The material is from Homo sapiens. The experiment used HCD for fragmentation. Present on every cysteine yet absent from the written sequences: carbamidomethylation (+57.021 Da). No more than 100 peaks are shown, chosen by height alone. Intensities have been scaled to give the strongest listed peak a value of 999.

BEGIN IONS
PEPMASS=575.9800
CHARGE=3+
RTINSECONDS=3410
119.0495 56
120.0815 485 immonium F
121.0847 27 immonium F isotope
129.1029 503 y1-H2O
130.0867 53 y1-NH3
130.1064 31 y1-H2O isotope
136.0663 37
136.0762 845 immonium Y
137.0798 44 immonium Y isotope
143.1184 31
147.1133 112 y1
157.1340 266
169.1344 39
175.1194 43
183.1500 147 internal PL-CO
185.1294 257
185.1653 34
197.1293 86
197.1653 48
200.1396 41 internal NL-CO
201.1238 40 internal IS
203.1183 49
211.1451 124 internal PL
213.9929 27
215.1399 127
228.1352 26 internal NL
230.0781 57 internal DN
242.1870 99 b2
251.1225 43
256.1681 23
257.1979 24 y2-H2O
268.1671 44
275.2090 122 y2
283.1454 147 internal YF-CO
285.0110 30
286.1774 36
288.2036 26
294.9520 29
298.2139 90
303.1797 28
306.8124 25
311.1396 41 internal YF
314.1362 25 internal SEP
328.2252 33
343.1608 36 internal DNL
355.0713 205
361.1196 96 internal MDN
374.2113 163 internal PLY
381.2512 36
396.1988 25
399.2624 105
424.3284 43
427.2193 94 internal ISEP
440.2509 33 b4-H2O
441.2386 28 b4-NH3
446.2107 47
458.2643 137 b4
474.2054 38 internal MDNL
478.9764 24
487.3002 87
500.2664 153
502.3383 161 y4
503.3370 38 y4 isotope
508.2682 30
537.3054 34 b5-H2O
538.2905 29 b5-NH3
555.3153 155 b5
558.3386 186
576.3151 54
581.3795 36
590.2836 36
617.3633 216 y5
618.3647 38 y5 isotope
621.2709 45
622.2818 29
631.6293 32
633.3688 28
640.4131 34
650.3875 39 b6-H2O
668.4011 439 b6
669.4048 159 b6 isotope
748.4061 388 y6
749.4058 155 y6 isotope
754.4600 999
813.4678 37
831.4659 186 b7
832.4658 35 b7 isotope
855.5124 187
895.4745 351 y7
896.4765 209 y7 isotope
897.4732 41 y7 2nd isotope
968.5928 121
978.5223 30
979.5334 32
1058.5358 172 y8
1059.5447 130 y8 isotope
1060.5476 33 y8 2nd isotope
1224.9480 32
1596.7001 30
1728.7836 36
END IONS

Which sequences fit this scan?
KISEPLYFMDNLKK (99%)